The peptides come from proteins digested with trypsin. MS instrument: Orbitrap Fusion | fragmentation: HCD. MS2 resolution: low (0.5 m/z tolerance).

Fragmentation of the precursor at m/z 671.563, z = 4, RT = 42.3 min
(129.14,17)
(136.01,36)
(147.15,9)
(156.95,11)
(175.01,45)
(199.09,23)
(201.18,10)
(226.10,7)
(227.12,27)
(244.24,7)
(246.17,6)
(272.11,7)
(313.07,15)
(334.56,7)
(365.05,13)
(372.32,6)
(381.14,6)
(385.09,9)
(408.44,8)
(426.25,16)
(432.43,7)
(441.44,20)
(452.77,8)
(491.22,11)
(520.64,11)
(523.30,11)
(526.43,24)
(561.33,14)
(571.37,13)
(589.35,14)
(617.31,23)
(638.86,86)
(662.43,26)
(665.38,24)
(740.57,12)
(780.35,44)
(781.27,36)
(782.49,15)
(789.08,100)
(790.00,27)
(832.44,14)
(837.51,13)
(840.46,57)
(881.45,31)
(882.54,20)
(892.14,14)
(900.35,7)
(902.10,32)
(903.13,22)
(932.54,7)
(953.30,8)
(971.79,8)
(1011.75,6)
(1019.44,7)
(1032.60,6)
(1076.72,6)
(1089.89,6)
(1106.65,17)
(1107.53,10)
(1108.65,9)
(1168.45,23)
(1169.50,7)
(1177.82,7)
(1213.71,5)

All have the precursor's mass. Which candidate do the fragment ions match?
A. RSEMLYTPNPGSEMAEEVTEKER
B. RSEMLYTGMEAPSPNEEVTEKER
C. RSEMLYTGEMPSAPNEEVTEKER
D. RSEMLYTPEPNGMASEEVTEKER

D, peptide RSEMLYTPEPNGMASEEVTEKER. Matches among the b and y ions: 15 for A, 15 for B, 15 for C and 21 for D.

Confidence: 0.99
Ions assigned: a1 = 129.14, Imm-Y = 136.01, y1 = 175.01, b2-H2O = 226.10, b2-NH3 = 227.12, b2 = 244.24, y6++ = 381.14, y3 = 432.43, b7++ = 441.44, y14+++ = 526.43, y4 = 561.33, y10++ or a5 = 589.35, b5 = 617.31, y5 = 662.43, y13++ = 740.57, b6 = 780.35, y14++ = 789.08, b7 = 881.45, b7 M+1 = 882.54, y16++ = 902.10, b18++ = 1011.75, y8 = 1019.44, y9 = 1106.65, y10 = 1177.82